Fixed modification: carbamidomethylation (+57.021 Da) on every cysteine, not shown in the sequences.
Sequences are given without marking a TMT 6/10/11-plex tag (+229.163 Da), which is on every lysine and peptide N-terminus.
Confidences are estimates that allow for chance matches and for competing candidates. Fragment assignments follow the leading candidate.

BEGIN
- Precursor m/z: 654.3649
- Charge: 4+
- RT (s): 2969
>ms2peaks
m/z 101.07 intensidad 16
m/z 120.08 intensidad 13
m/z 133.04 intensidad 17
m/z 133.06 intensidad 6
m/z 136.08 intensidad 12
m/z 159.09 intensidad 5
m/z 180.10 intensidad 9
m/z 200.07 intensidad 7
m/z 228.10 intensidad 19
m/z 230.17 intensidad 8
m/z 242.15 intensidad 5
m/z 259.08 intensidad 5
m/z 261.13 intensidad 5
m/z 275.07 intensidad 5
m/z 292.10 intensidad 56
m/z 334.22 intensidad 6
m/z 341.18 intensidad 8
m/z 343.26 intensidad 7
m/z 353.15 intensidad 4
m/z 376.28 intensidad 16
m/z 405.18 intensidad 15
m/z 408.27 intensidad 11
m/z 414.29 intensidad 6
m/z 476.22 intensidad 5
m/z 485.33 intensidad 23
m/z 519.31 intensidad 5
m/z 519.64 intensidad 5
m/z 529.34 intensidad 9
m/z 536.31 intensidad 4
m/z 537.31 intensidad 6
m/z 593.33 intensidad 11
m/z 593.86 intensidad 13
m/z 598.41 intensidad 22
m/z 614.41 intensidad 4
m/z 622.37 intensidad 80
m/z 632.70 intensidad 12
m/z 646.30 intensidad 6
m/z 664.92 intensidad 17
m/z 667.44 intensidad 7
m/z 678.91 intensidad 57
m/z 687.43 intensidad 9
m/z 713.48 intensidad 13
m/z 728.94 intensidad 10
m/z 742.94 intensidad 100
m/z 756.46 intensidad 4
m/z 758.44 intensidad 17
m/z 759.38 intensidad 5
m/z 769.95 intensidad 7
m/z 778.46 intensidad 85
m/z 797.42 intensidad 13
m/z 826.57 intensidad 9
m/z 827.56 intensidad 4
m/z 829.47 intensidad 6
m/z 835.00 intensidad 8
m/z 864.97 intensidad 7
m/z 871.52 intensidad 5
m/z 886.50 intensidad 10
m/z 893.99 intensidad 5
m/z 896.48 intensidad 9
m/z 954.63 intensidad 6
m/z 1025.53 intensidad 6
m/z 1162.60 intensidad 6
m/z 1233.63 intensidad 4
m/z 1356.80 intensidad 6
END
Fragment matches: {"120.08": "F immonium", "133.04": "C(cam) immonium", "230.17": "whole tag", "343.26": "b1", "376.28": "y1", "414.29": "b2", "485.33": "b3", "536.31": "y2", "593.33": "y3", "598.41": "b4", "758.44": "b5", "797.42": "y5", "829.47": "b6", "864.97": "y14 2+", "886.50": "b7", "896.48": "y6", "1025.53": "y7", "1162.60": "y8", "1233.63": "y9"}
Call: IAAICAGPTALLAHEVGFGCK
Match probability: 99%
PTMs: only the fixed ones
Formula: C111[13C]8H194N28[15N]2O31S2
Theoretical neutral mass: 2613.4177 Da
Precursor mass error: +4.9 ppm
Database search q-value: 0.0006
Protein: Parkinson disease protein 7 homolog (Park7, O88767)
Organism: Rattus norvegicus
Precursor neutral mass: 2613.430 Da
Specificity: one end was not made by the enzyme
Residues the ladder does not order: P8-L12, G17-F18

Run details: Organism(s): Rattus norvegicus. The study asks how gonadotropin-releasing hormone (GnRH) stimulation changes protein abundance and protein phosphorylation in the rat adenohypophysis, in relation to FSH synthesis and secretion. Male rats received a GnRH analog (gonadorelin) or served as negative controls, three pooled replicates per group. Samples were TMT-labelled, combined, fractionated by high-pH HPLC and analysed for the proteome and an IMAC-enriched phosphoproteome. Adenohypophysis lysed in 8 M urea, reduced, alkylated, trypsin digested, TMT labelled, high-pH reverse-phase fractionated, IMAC phosphopeptide enrichment; EASY-nLC 1200 nanoLC coupled to Q Exactive HF-X, DDA, MaxQuant. Sample conditions: material: adenohypophysis; multiplexed conditions: negative control and GnRH (gonadorelin) treated. Peptides were generated by digestion with trypsin. Precursors were fragmented using HCD.